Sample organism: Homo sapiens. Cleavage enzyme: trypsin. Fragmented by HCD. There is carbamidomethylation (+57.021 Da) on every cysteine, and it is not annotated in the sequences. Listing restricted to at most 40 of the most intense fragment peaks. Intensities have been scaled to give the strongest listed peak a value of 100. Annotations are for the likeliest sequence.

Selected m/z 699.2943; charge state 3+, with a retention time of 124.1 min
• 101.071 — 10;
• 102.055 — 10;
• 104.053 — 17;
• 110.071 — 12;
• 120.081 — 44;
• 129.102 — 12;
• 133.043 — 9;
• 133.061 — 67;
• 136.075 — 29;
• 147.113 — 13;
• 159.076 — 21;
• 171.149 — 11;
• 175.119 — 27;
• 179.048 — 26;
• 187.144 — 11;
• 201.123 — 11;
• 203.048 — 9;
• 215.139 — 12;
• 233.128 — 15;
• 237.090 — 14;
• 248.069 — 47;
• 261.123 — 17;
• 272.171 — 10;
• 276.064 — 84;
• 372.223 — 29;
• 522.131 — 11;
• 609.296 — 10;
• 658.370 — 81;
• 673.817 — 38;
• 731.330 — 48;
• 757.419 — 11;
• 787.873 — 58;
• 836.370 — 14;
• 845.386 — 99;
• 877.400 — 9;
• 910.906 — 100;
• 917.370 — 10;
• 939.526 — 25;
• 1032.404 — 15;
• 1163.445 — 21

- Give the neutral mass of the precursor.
  2094.861 Da, from (m/z − 1.00728) × 3.

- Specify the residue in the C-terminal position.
  R (arginine).

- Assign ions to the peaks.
  910.906 = y(14)²⁺, 845.386 = y(13)²⁺, 276.064 = b(2), 658.370 = y(5), 787.873 = y(12)²⁺, 731.330 = y(11)²⁺, 248.069 = a(2), 673.817 = y(10)²⁺, 175.119 = y(1), 104.053 = Imm-M, 522.131 = b(4), 609.296 = y(9)²⁺, 102.055 = Imm-E, 133.043 = Imm-C(cam)

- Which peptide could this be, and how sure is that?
  N(+0.98)CMDIDECERNPLLCR
Match probability: 99%

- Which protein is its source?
  Fibrillin-2 (FBN2, P35556), residues 1155 to 1170.

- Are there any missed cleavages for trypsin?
  The count is 1, after R10.

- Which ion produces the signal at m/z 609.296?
  That's y(9)²⁺ at m/z 609.296, in other words the last 9 residues (CERNPLLCR), charge 2+.

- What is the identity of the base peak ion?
  Ion: y(14)²⁺. m/z: 910.906. Corresponds to the last 14 residues (MDIDECERNPLLCR), charge 2+.